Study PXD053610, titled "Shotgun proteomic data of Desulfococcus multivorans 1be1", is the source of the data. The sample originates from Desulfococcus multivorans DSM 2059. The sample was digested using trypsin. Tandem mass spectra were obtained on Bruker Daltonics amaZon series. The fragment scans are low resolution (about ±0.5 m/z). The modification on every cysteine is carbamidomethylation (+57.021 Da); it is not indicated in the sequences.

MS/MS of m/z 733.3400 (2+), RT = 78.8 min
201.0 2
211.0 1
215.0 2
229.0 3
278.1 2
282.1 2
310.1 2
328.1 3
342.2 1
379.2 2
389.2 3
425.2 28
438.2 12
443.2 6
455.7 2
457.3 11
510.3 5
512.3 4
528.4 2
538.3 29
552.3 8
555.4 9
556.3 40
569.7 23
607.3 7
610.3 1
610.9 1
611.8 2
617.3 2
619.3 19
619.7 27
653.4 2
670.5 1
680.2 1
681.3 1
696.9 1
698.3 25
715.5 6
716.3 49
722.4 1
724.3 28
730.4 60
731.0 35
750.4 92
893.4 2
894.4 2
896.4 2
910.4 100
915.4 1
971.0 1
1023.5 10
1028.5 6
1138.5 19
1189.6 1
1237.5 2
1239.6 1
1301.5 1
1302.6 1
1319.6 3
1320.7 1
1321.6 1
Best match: EVVDLCPTNCMK, probability 99%
Monoisotopic mass: 1464.6411 Da; Mass error: +16.6 ppm; Intensity explained: 72%; Protein: Sulfite reductase, dissimilatory-type alpha subunit (dsmv_2205, S7TVX7); Residues: 279-290; Taxon: Desulfococcus multivorans; Residues whose order the peaks leave open: E1-V2, P7-T8, M11-K12
Ions assigned:
278.1 y2
310.1 b3-H2O
328.1 b3
425.2 b4-H2O
438.2 y3
443.2 b4
512.3 y8++
538.3 b5-H2O
552.3 y4
556.3 b5
569.7 y9++
619.7 y10++
698.3 b6-H2O
716.3 b6
724.3 prec-H2O++
750.4 y6
910.4 y7
1023.5 y8
1028.5 b9
1138.5 y9
1237.5 y10